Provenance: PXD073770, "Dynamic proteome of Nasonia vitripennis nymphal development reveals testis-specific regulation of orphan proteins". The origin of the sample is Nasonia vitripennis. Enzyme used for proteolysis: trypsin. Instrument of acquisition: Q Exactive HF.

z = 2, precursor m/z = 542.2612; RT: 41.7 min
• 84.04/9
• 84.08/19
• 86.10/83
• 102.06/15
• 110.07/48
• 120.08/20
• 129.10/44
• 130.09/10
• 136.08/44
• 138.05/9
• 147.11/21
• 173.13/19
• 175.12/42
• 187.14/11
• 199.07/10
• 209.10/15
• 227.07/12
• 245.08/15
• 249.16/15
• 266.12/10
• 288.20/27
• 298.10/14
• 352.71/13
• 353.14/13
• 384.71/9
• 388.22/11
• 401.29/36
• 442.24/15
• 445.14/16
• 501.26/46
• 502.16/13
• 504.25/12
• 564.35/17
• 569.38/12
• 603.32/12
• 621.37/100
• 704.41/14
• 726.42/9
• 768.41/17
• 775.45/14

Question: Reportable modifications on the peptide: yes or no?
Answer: Yes, this peptide has oxidation on M4.

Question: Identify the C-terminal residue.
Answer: Arginine (R).

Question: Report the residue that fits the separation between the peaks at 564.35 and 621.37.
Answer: With a residue mass of 57.02, glycine (G) matches the gap of 57.02.

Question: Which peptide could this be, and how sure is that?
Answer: EDAM[Oxidation]GYIIR
Confidence in the match: confident, 99%

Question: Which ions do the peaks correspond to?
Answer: 621.37 [y5+], 86.10 [imm(L/I)], 136.08 [imm(Y)], 175.12 [y1+], 401.29 [y3+], 288.20 [y2+], 768.41 [y6+], 564.35 [y4+], 445.14 [b4-H2O+], 245.08 [b2+], 102.06 [a1+], 298.10 [b3-H2O+], 775.45 [y7-CH4SO+], 502.16 [b5-H2O+], 352.71 [y6-CH4SO++], 227.07 [b2-H2O+], 384.71 [y6++], 84.04 [imm(E-H2O)]

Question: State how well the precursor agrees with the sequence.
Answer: We calculate m/z 542.2606, so the error is +1.1 ppm.

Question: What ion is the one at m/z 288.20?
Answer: Assignment for m/z 288.20: y2+, i.e. the last 2 residues (IR), charge 1+.

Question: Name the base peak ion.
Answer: The ion y5+ accounts for m/z 621.37: the last 5 residues (GYIIR), charge 1+.

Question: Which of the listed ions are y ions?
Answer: y1, y2, y3, y4, y5 and y6.